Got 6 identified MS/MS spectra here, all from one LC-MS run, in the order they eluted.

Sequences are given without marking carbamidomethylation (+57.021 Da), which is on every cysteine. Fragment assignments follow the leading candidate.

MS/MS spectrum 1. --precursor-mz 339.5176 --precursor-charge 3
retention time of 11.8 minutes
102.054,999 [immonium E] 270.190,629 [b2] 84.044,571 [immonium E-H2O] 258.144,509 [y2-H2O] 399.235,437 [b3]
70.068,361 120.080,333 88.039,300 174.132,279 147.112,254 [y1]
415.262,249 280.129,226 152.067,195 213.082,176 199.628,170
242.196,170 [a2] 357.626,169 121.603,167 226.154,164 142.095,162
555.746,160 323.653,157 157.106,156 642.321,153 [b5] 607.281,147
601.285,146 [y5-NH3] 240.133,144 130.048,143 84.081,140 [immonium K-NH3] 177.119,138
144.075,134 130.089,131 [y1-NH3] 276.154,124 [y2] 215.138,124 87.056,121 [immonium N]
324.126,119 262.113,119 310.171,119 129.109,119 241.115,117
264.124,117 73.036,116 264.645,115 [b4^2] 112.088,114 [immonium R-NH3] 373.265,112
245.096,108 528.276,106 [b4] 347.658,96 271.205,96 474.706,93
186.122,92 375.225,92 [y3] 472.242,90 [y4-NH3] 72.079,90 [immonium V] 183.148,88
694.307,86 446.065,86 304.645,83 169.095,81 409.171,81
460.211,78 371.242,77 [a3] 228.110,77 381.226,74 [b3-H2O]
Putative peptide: RLEENVEK, 0.99
Organism: Haloferax mediterranei

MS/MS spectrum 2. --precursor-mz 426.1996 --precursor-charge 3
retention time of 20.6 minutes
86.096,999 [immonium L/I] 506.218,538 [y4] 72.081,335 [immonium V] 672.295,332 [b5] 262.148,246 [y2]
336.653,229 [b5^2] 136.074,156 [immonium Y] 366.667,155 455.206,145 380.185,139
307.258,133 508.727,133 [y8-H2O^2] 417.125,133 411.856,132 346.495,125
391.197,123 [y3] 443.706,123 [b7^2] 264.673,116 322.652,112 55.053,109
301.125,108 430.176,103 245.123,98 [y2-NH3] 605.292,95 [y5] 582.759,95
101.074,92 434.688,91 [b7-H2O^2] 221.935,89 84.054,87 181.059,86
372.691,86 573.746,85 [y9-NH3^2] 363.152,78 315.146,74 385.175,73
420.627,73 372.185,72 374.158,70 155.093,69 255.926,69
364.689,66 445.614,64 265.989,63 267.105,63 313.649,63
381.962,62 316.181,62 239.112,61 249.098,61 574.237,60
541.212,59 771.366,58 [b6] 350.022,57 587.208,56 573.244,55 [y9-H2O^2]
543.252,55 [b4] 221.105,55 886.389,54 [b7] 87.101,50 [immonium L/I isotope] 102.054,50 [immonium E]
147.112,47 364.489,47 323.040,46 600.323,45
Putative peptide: IEHYEVDESR, 0.99
Organism: Haloferax mediterranei

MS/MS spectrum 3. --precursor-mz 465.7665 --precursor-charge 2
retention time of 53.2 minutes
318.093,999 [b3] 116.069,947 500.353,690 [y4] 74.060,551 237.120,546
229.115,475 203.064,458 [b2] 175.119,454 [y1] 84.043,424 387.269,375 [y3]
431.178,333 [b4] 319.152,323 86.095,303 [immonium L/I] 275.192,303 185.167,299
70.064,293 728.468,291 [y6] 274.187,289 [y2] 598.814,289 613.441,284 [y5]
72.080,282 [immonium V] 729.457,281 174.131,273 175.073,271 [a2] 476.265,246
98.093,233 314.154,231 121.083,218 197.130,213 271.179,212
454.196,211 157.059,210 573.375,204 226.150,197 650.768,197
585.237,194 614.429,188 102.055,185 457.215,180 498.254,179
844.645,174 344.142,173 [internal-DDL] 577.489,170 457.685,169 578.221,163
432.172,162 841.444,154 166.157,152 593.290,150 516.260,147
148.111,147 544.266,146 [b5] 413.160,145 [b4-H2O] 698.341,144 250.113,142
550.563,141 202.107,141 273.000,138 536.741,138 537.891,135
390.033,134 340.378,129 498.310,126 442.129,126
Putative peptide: SDDLIIVR, 0.99

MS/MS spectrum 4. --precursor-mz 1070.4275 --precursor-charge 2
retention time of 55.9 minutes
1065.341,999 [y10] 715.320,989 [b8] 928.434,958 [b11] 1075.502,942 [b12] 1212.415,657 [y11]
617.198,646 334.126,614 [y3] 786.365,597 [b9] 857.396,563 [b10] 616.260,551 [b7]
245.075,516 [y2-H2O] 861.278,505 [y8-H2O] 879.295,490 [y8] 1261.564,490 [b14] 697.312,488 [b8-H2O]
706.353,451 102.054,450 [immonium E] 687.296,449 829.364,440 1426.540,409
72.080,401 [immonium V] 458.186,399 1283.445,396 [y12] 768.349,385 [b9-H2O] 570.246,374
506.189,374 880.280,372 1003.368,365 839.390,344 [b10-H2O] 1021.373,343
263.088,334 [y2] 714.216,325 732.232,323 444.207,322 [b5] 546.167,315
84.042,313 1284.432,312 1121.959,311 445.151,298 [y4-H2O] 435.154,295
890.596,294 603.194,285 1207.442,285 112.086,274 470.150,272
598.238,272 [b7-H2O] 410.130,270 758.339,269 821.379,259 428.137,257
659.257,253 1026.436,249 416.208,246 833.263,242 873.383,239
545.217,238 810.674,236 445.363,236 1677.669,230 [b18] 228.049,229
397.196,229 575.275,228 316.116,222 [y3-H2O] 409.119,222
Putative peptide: VASGEGDVAAAFGEGDDEEADE, 0.99
Organism: Haloferax mediterranei

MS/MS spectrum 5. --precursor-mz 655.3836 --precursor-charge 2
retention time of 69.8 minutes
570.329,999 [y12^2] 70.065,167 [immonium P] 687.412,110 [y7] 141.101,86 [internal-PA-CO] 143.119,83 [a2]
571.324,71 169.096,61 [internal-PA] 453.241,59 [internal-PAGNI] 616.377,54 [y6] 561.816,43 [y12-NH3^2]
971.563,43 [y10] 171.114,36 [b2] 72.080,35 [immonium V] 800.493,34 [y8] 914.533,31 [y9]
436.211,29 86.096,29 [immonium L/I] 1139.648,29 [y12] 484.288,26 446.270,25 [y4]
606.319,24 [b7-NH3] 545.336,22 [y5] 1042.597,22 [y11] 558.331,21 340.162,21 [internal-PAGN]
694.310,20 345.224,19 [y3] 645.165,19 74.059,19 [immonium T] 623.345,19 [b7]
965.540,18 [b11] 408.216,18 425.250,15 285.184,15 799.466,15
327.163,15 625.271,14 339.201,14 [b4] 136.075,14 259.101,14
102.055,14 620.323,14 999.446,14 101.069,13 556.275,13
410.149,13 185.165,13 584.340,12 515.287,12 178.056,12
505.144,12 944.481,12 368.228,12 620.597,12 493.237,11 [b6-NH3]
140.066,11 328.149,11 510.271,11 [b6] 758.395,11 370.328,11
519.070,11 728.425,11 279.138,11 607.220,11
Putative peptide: GIPAGNIAAVTGLR, 0.99
Organism: Haloferax mediterranei

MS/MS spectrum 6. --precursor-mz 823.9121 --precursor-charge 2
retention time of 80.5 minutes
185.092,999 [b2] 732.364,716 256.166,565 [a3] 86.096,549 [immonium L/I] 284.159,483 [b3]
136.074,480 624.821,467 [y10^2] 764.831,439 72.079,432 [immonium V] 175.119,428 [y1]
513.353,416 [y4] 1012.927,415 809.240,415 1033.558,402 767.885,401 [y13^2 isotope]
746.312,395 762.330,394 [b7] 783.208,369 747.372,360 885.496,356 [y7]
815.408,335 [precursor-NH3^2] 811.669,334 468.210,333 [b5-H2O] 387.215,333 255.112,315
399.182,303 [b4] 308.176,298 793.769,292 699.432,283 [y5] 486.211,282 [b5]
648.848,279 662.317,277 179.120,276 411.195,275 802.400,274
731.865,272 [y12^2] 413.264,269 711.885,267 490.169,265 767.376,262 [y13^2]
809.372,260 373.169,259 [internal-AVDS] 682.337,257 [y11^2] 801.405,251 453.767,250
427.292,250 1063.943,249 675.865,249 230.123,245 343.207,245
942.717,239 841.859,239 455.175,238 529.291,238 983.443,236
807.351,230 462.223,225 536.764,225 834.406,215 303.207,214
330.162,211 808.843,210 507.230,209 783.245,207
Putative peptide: [Acetyl]-AAVDSEFGEWPLKR, 0.99
Organism: Haloferax mediterranei

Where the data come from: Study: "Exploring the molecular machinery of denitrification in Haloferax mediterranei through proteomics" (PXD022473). Sampled organism(s): Haloferax mediterranei ATCC 33500. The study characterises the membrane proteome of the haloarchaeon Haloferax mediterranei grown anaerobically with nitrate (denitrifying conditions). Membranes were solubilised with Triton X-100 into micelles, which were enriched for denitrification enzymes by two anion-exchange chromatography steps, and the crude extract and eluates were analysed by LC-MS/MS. Experimental condition: strain: R-4 (ATCC 33500); material: membrane fraction (detergent micelles); genotype: wild type; treatment: anaerobic with 50 mM nitrate (denitrifying); time: 6 days anaerobic incubation; medium: 20% salt water with 0.5% yeast extract; extract: Triton X-100 solubilised membrane proteins; method: reversed-phase peptide LC, positive ESI QTOF, Auto MS/MS. The proteins had been digested by trypsin. The experiment used CID for fragmentation.